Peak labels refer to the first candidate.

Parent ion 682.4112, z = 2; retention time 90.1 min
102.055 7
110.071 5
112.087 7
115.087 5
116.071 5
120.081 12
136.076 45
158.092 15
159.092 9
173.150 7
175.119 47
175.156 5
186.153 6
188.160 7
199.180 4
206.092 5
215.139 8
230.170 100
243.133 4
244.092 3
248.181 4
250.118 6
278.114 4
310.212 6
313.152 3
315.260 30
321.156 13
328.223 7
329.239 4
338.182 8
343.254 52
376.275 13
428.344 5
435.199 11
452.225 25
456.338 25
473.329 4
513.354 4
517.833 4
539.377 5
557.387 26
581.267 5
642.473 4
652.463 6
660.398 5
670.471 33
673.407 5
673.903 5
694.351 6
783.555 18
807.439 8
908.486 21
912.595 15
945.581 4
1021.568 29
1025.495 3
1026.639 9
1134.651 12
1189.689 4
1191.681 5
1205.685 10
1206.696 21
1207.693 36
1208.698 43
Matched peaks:
175.119	y1 +R
338.182	y2 +Y
452.225	y3 +N
581.267	y4 +E
694.351	y5 +I
807.439	y6 +L
908.486	y7 +T
1021.568	y8 +I
343.254	b1 +[+229.1629]-L
456.338	b2 +I
557.387	b3 +T
670.471	b4 +L
783.555	b5 +I
912.595	b6 +E
1026.639	b7 +N
158.092	y1-NH3
321.156	y2-NH3
435.199	y3-NH3
539.377	b3-H2O
652.463	b4-H2O
315.260	a1
428.344	a2
642.473	a4
673.407	p-H2O++
673.903	p-NH3++
215.139	IT internal
243.133	IE internal
244.092	EN internal
250.118	NY-CO internal
278.114	NY internal
310.212	ITL-H2O internal
328.223	ITL internal
102.055	immonium E
112.087	immonium R-NH3
136.076	immonium Y
230.170	intact tag
Best hit: [+229.1629]-LITLIENYR [99%]
PTMs: a TMT 6/10/11-plex tag on the N-terminus
Calculated monoisotopic mass: 1362.8074 Da
Share of listed intensity explained: 71%
Cleavages seen: 8 of 8
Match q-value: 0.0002
Taxon: Canis lupus
Precursor neutral mass: 1362.808 Da
Residues the ladder does not order: none

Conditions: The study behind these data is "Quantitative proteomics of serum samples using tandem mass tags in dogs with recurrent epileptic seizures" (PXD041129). Sample from Canis lupus. Sample conditions: material: serum. Digestion protease: trypsin. Mass spectrometer used: Q Exactive.